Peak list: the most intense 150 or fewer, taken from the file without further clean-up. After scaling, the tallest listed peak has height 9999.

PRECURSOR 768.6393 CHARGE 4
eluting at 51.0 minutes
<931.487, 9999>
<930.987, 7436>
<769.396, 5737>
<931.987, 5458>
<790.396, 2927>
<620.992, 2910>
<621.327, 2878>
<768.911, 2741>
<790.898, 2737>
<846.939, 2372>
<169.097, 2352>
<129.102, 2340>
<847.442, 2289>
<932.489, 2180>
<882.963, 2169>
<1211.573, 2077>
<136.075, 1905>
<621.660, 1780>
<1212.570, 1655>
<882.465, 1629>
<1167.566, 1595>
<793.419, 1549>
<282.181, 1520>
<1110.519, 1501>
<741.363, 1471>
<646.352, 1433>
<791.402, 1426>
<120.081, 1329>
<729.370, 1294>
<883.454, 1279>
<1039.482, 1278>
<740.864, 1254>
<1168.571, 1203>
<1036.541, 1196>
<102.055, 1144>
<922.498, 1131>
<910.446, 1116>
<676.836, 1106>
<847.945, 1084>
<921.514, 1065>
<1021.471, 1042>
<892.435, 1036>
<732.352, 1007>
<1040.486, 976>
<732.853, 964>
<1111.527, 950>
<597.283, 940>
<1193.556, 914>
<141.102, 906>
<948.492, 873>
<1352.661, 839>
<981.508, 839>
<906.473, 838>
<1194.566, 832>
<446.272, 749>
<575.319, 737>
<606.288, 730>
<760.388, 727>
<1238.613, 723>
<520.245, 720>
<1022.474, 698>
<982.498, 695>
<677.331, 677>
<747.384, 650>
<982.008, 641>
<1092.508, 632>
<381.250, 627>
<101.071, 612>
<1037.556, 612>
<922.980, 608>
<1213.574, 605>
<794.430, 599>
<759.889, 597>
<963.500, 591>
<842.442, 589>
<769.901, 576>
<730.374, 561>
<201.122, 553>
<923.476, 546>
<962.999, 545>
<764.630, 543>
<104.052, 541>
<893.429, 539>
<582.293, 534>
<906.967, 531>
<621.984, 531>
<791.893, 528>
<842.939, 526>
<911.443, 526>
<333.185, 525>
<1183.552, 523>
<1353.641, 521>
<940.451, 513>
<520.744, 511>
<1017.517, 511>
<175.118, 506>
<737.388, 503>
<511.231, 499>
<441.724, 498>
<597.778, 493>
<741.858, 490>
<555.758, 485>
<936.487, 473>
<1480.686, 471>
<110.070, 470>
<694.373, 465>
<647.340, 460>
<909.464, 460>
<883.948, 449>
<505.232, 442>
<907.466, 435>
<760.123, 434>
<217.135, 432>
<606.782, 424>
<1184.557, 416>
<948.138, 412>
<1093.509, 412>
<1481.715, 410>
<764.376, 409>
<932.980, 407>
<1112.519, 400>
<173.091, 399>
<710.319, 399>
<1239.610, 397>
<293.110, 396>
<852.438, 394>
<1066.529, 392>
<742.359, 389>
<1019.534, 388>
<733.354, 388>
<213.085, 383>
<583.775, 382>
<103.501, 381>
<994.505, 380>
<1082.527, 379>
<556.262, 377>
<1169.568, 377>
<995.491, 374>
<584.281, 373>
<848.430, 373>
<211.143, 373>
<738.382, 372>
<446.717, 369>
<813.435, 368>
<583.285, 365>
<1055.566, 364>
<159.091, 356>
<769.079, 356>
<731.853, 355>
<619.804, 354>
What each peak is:
175.118 y1
333.185 y3
446.272 y4
575.319 y5
646.352 y6
793.419 y7
921.514 y8
1036.541 y9
1167.566 y10
1238.613 y11
619.804 y11 2+
1352.661 y12
676.836 y12 2+
740.864 y13 2+
790.396 y14 2+
846.939 y15 2+
882.465 y16 2+
930.987 y17 2+
620.992 y17 3+
981.508 y18 2+
747.384 b6
910.446 b7
1039.482 b8
520.245 b8 2+
1110.519 b9
555.758 b9 2+
1211.573 b10
606.288 b10 2+
731.853 y13-H2O 2+
732.352 y13-NH3 2+
213.085 b2-H2O
582.293 b5-H2O
583.285 b5-NH3
729.370 b6-H2O
892.435 b7-H2O
446.717 b7-H2O 2+
1021.471 b8-H2O
511.231 b8-H2O 2+
1092.508 b9-H2O
1193.556 b10-H2O
597.283 b10-H2O 2+
102.055 a1
1082.527 a9
764.376 p-NH3 4+
141.102 int(PA-CO)
169.097 int(PA)
173.091 int(AT)
201.122 int(TV)
282.181 int(PAI)
293.110 int(YE)
381.250 int(PAIV)
101.071 imm. Q
104.052 imm. M
120.081 imm. F
136.075 imm. Y
520.744 b8 2+ 13C
556.262 b9 2+ 13C
621.327 y17 3+ 13C
621.660 y17 3+ 13C2
730.374 b6-H2O 13C
732.853 y13-NH3 2+ 13C
733.354 y13-NH3 2+ 13C2
741.363 y13 2+ 13C
741.858 y13 2+ 13C2
742.359 y13 2+ 13C3
764.630 p-NH3 4+ 13C
790.898 y14 2+ 13C
791.402 y14 2+ 13C2
847.442 y15 2+ 13C
847.945 y15 2+ 13C2
882.963 y16 2+ 13C
911.443 b7 13C
931.487 y17 2+ 13C
931.987 y17 2+ 13C2
932.489 y17 2+ 13C3
982.008 y18 2+ 13C
1022.474 b8-H2O 13C
1040.486 b8 13C
1093.509 b9-H2O 13C
1111.527 b9 13C
1168.571 y10 13C
1169.568 y10 13C2
1194.566 b10-H2O 13C
1212.570 b10 13C
1213.574 b10 13C2
1239.610 y11 13C
Best candidate: ETVNRFYEATPAIVQNAMDKFAELTGR
Probability correct: 99%
Mods: none | Elemental formula: C135H211N37O43S | Precursor mass error: +3.2 ppm | Explained intensity: 72% | Bonds covered: 20 of 26 | Source protein: Pyruvate flavodoxin/ferredoxin oxidoreductase domain protein (Amuc_0799, B2UQ98) | Protein's organism: Akkermansia muciniphila | Neutral mass: 3070.528 Da

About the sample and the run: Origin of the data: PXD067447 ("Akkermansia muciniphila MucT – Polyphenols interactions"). In terms of species, the sample is from Akkermansia muciniphila ATCC BAA-835. Experimental condition: strain: MucT (ATCC BAA-835); material: cells; medium: basal medium; treatment: vehicle control; time: 21 h. The peptides result from digestion with trypsin. MS instrument: Orbitrap Exploris 480 | fragmentation: HCD.